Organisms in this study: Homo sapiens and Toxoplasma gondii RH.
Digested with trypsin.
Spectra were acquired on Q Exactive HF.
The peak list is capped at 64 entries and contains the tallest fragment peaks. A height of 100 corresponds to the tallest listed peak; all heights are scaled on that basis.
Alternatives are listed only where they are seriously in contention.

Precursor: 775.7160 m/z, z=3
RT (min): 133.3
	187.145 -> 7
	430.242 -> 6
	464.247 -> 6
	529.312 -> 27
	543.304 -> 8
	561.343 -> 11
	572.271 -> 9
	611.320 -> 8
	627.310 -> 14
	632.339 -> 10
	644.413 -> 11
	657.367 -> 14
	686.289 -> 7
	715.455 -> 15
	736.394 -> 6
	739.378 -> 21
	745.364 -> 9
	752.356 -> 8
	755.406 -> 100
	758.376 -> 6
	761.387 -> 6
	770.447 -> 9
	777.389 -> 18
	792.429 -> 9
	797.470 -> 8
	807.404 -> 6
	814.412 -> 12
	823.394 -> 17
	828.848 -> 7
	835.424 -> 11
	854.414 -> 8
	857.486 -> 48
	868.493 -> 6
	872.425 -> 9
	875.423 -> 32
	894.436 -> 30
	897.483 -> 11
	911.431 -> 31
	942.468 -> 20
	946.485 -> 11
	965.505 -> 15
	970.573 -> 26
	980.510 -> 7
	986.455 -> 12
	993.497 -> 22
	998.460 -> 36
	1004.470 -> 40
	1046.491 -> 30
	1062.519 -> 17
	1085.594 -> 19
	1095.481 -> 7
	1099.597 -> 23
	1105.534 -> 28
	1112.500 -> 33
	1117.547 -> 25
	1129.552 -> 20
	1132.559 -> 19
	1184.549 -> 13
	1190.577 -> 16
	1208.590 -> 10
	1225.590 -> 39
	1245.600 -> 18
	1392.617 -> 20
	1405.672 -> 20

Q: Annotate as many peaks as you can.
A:
632.339	y5
761.387	y6
875.423	y7
1004.470	y8
1117.547	y9
1245.600	y10
752.356	b7
823.394	b8
894.436	b9
993.497	b10
1208.590	b12
911.431	b17++
986.455	y8-H2O
1062.519	b11-H2O
1190.577	b12-H2O
965.505	a10

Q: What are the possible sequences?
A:
1. AATEELHAAVSQLENEQVETR, high, 99%

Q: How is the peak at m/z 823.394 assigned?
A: m/z 823.394 = b8; the first 8 residues (AATEELHA), charge 1+.

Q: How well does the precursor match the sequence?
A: The m/z calculates to 775.7154, so the error is +0.7 ppm.